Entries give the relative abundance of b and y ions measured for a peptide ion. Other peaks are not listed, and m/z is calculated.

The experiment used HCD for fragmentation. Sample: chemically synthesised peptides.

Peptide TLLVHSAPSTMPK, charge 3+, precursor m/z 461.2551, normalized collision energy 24
BEGIN PEAKS
147.113 | 0.20 <y1>
215.139 | 0.45 <b2>
244.166 | 0.21 <y2>
330.673 | 0.11 <y6^2+>
361.713 | 0.05 <b7^2+>
478.237 | 0.52 <y9^2+>
527.771 | 0.15 <y10^2+>
584.313 | 1.00 <y11^2+>
640.855 | 0.19 <y12^2+>
660.339 | 0.25 <y6>
731.376 | 0.05 <y7>
818.408 | 0.18 <y8>
955.467 | 0.05 <y9>
END PEAKS

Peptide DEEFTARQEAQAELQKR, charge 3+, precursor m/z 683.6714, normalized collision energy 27
BEGIN PEAKS
175.119 | 0.13 <y1>
245.077 | 0.83 <b2>
272.682 | 0.04 <y4^2+>
303.214 | 0.05 <y2>
337.203 | 0.04 <y5^2+>
372.722 | 0.15 <y6^2+>
374.119 | 0.56 <b3>
431.272 | 0.10 <y3>
436.751 | 0.09 <y7^2+>
472.270 | 0.13 <y8^2+>
489.220 | 0.04 <b8^2+>
521.188 | 0.09 <b4>
536.791 | 0.02 <y9^2+>
544.357 | 0.21 <y4>
553.741 | 0.10 <b9^2+>
589.260 | 0.09 <b10^2+>
600.820 | 0.02 <y10^2+>
622.235 | 0.04 <b5>
653.289 | 0.10 <b11^2+>
673.399 | 0.32 <y5>
678.871 | 0.16 <y11^2+>
688.807 | 0.07 <b12^2+>
714.389 | 0.45 <y12^2+>
744.436 | 0.47 <y6>
753.329 | 0.03 <b13^2+>
764.913 | 0.92 <y13^2+>
838.447 | 1.00 <y14^2+>
849.374 | 0.06 <b7>
872.495 | 0.22 <y7>
902.969 | 0.83 <y15^2+>
943.532 | 0.10 <y8>
977.432 | 0.03 <b8>
1072.575 | 0.02 <y9>
1106.475 | 0.06 <b9>
1177.512 | 0.10 <b10>
1305.571 | 0.02 <b11>
END PEAKS

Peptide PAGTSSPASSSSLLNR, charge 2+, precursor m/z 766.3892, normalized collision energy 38
BEGIN PEAKS
169.097 | 0.47 <b2>
175.119 | 0.23 <y1>
226.119 | 0.40 <b3>
289.162 | 0.06 <y2>
327.166 | 0.18 <b4>
402.246 | 0.05 <y3>
414.198 | 0.04 <b5>
501.230 | 0.02 <b6>
515.330 | 0.04 <y4>
516.278 | 0.08 <y10^2+>
602.362 | 0.05 <y5>
689.394 | 0.08 <y6>
776.426 | 0.14 <y7>
863.458 | 0.23 <y8>
934.495 | 0.17 <y9>
1031.548 | 1.00 <y10>
1118.580 | 0.29 <y11>
1205.612 | 0.28 <y12>
1306.660 | 0.06 <y13>
1363.681 | 0.18 <y14>
1434.718 | 0.13 <y15>
END PEAKS

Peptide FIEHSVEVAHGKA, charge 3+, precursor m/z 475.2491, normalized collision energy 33
BEGIN PEAKS
206.619 | 0.21 <y4^2+>
218.150 | 0.44 <y2>
261.160 | 0.43 <b2>
275.171 | 0.74 <y3>
291.672 | 0.15 <y6^2+>
307.650 | 0.11 <b5^2+>
412.230 | 0.89 <y4>
421.706 | 0.16 <b7^2+>
449.243 | 0.18 <y9^2+>
483.267 | 0.75 <y5>
517.773 | 1.00 <y10^2+>
527.261 | 0.20 <b4>
614.293 | 0.28 <b5>
638.836 | 0.40 <y12^2+>
711.378 | 0.67 <y7>
810.447 | 0.32 <y8>
842.404 | 0.61 <b7>
897.479 | 0.82 <y9>
941.473 | 0.16 <b8>
END PEAKS

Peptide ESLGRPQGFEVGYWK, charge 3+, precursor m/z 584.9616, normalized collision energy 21
BEGIN PEAKS
147.113 | 0.05 <y1>
217.082 | 0.07 <b2>
326.676 | 0.08 <y5^2+>
333.192 | 0.07 <y2>
391.198 | 0.02 <y6^2+>
464.732 | 0.09 <y7^2+>
486.749 | 0.01 <b9^2+>
493.243 | 0.03 <y8^2+>
496.255 | 0.06 <y3>
551.270 | 0.03 <b10^2+>
553.277 | 0.44 <y4>
605.798 | 0.36 <y10^2+>
652.345 | 0.38 <y5>
683.849 | 0.14 <y11^2+>
712.359 | 1.00 <y12^2+>
768.902 | 0.37 <y13^2+>
781.388 | 0.37 <y6>
812.418 | 0.09 <y14^2+>
928.456 | 0.06 <y7>
985.478 | 0.16 <y8>
1210.589 | 0.02 <y10>
END PEAKS

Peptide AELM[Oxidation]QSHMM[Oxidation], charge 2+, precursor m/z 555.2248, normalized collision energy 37
BEGIN PEAKS
166.053 | 1.00 <y1>
201.087 | 0.59 <b2>
261.096 | 0.02 <y4^2+>
297.094 | 0.22 <y2>
314.171 | 0.10 <b3>
398.643 | 0.05 <y6^2+>
434.153 | 0.26 <y3>
521.185 | 0.23 <y4>
649.243 | 0.21 <y5>
796.279 | 0.25 <y6>
909.363 | 0.09 <y7>
END PEAKS

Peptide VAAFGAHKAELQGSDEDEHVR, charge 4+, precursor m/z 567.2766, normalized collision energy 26
BEGIN PEAKS
171.113 | 0.37 <b2>
175.119 | 0.03 <y1>
206.127 | 0.02 <y3^2+>
219.110 | 0.02 <y5^3+>
242.150 | 0.16 <b3>
270.648 | 0.06 <y4^2+>
274.187 | 0.03 <y2>
328.162 | 0.02 <y5^2+>
389.218 | 0.02 <b4>
391.719 | 0.01 <b8^2+>
392.683 | 0.05 <y6^2+>
411.246 | 0.04 <y3>
427.238 | 0.01 <b9^2+>
428.865 | 0.02 <y11^3+>
450.196 | 0.02 <y7^2+>
491.759 | 0.04 <b10^2+>
493.712 | 0.03 <y8^2+>
522.223 | 0.14 <y9^2+>
538.257 | 0.05 <y14^3+>
540.289 | 0.04 <y4>
548.301 | 0.01 <b11^2+>
583.943 | 0.08 <y15^3+>
586.252 | 0.05 <y10^2+>
607.622 | 0.04 <y16^3+>
612.330 | 0.03 <b12^2+>
619.287 | 0.01 <b18^3+>
626.629 | 0.40 <y17^3+>
642.794 | 0.06 <y11^2+>
654.336 | 0.01 <b7>
655.316 | 0.06 <y5>
675.652 | 0.42 <y18^3+>
699.331 | 1.00 <y19^3+>
707.316 | 0.02 <y12^2+>
723.010 | 0.61 <y20^3+>
741.870 | 0.05 <b15^2+>
742.834 | 0.04 <y13^2+>
784.358 | 0.04 <y6>
806.882 | 0.05 <y14^2+>
863.905 | 0.04 <b17^2+>
875.411 | 0.05 <y15^2+>
899.385 | 0.05 <y7>
910.930 | 0.01 <y16^2+>
928.427 | 0.01 <b18^2+>
939.440 | 0.06 <y17^2+>
982.510 | 0.01 <b10>
986.417 | 0.04 <y8>
1012.975 | 0.01 <y18^2+>
1043.439 | 0.14 <y9>
1171.497 | 0.01 <y10>
END PEAKS

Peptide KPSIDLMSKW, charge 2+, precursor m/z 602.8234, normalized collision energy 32
BEGIN PEAKS
205.097 | 0.71 <y1>
226.155 | 0.30 <b2>
313.187 | 0.03 <b3>
333.192 | 0.35 <y2>
420.224 | 0.23 <y3>
426.271 | 0.08 <b4>
500.778 | 0.08 <b9^2+>
538.776 | 0.24 <y9^2+>
541.298 | 0.19 <b5>
551.265 | 0.12 <y4>
654.382 | 0.29 <b6>
664.349 | 0.17 <y5>
779.376 | 0.17 <y6>
785.423 | 0.67 <b7>
872.455 | 1.00 <b8>
892.460 | 0.08 <y7>
979.492 | 0.28 <y8>
1000.550 | 0.51 <b9>
1076.544 | 0.65 <y9>
END PEAKS

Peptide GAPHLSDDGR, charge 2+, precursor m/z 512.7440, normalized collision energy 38
BEGIN PEAKS
129.066 | 0.17 <b2>
175.119 | 0.23 <y1>
226.119 | 0.21 <b3>
232.140 | 0.63 <y2>
347.167 | 0.26 <y3>
363.178 | 0.12 <b4>
400.188 | 0.80 <y7^2+>
448.715 | 0.45 <y8^2+>
549.226 | 0.48 <y5>
662.310 | 1.00 <y6>
799.369 | 0.36 <y7>
END PEAKS

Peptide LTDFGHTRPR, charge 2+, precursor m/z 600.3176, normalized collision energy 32
BEGIN PEAKS
175.119 | 0.06 <y1>
215.139 | 0.04 <b2>
272.172 | 0.12 <y2>
330.166 | 0.04 <b3>
333.693 | 0.05 <y5^2+>
362.204 | 0.06 <y6^2+>
428.273 | 0.02 <y3>
435.738 | 1.00 <y7^2+>
464.735 | 0.01 <b8^2+>
477.234 | 0.01 <b4>
493.252 | 0.09 <y8^2+>
529.320 | 0.03 <y4>
534.256 | 0.01 <b5>
543.776 | 0.11 <y9^2+>
666.379 | 0.01 <y5>
671.315 | 0.02 <b6>
723.401 | 0.04 <y6>
772.362 | 0.01 <b7>
870.469 | 0.02 <y7>
928.464 | 0.04 <b8>
985.496 | 0.02 <y8>
1025.516 | 0.01 <b9>
1086.544 | 0.01 <y9>
END PEAKS

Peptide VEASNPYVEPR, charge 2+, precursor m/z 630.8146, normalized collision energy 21
BEGIN PEAKS
175.119 | 0.01 <y1>
229.118 | 0.42 <b2>
272.172 | 0.25 <y2>
300.155 | 0.20 <b3>
380.703 | 0.05 <y6^2+>
387.187 | 0.09 <b4>
401.214 | 0.27 <y3>
437.725 | 0.05 <y7^2+>
481.241 | 0.01 <y8^2+>
500.283 | 0.07 <y4>
501.230 | 0.26 <b5>
516.759 | 0.15 <y9^2+>
581.280 | 0.09 <y10^2+>
598.283 | 0.02 <b6>
663.346 | 0.06 <y5>
760.399 | 1.00 <y6>
860.415 | 0.08 <b8>
874.442 | 0.18 <y7>
961.474 | 0.20 <y8>
989.457 | 0.06 <b9>
1032.511 | 0.40 <y9>
1161.553 | 0.03 <y10>
END PEAKS